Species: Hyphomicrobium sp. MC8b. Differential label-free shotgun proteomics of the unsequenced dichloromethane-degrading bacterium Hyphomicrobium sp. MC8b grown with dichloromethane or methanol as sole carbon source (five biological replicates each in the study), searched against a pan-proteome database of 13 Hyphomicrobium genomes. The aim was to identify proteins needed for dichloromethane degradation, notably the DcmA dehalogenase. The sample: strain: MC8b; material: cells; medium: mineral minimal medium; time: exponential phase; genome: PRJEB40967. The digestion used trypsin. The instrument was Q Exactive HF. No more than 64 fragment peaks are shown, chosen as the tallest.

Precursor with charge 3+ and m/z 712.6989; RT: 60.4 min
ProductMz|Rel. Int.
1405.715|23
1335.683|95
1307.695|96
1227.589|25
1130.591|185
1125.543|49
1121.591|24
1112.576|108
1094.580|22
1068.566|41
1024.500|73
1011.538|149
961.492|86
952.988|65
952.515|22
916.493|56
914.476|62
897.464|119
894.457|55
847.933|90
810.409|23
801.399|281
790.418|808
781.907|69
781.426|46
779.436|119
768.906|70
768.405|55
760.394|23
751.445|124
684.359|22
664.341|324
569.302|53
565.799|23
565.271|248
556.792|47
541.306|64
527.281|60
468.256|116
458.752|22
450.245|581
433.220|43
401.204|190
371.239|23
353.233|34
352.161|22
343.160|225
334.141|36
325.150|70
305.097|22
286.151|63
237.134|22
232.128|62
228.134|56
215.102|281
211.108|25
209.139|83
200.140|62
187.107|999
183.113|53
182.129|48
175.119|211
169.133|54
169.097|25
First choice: DVQVDPVRDTPLHVDFQR (confident, 98%)
Molecular formula: C93H146N28O30; Calculated monoisotopic mass: 2135.0760 Da; Intensity explained: 80%; Bonds covered: 13 of 17; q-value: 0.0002; Protein match: Large ribosomal subunit protein bL25 (rplY, A0A1I7MYP5); Position in protein: 79-96; Observed mass: 2135.075 Da; Order taken from the database: D1-V2, P6-R8, F16-Q17
Fragment assignments:
175.119 → y1
187.107 → a2
200.140 → internal-VQ-CO
209.139 → internal-HV-CO
215.102 → b2
228.134 → internal-VQ
237.134 → internal-HV
286.151 → y2-NH3
325.150 → b3-H2O
343.160 → b3
352.161 → internal-HVD
401.204 → y6++
433.220 → y3-NH3
450.245 → y3
468.256 → internal-DPVR
556.792 → y9++
565.271 → y4
569.302 → internal-PVRDT
664.341 → y5
781.907 → y13-NH3++
790.418 → y13++
801.399 → y6
847.933 → y14++
897.464 → y15++
914.476 → y7
952.988 → y16-NH3++
961.492 → y16++
1011.538 → y8
1024.500 → b9
1094.580 → y9-H2O
1112.576 → y9
1125.543 → b10
1227.589 → y10
1307.695 → a12
1335.683 → b12